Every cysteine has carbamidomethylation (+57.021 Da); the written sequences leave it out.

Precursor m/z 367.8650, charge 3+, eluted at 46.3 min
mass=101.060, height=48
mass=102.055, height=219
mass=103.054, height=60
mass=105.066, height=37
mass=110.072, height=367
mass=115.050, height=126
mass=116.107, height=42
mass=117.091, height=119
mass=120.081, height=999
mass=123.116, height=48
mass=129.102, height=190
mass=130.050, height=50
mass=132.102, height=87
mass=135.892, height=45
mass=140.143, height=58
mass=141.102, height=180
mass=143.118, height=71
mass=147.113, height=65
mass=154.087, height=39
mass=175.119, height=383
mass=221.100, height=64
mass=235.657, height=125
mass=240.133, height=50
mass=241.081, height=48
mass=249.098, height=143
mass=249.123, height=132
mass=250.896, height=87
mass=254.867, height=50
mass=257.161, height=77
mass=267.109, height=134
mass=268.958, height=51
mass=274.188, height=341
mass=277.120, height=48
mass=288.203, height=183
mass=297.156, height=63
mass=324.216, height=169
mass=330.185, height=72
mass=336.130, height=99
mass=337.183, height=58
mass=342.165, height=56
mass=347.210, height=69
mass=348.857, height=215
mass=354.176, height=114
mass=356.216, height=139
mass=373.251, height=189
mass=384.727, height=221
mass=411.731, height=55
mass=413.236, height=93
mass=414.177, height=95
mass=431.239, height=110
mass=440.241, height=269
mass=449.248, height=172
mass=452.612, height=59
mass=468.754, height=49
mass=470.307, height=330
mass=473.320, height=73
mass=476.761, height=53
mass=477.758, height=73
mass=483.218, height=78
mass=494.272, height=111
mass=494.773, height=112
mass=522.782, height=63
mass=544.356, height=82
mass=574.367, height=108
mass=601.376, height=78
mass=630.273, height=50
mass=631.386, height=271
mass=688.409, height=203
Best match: FEHSAK(gg)LR
Conf.: 0.99
PTMs: a diglycine remnant of ubiquitin on K6
Molecular formula: C48H76N16O14
Mass error: +0.4 ppm
From protein: Ubiquitin carboxyl-terminal hydrolase 22 (USP22, Q9UPT9)
Measured neutral mass: 1100.573 Da
Order not shown by the fragments: A5-K6
Ion assignments:
ion	m/z
y1	175.119
y2	288.203
y4	601.376
y5	688.409
y6++	413.236
y7++	477.758
b2	277.120
b3	414.177
y3-NH3++	257.161
y7-H2O++	468.754
a2	249.123
immonium E	102.055
immonium H	110.072
immonium F	120.081

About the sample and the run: Sample origin: Homo sapiens. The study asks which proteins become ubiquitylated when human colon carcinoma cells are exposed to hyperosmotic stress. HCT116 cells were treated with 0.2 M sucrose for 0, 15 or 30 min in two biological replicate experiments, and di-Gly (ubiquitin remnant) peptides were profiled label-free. Sample details: strain: HCT116; material: cells; health: colon carcinoma; treatment: untreated; dose: 0 M; time: 0 min; extract: di-Gly peptide enrichment of TUBE-captured ubiquitylated proteins. For digestion, trypsin was used. Instrument used: Q Exactive.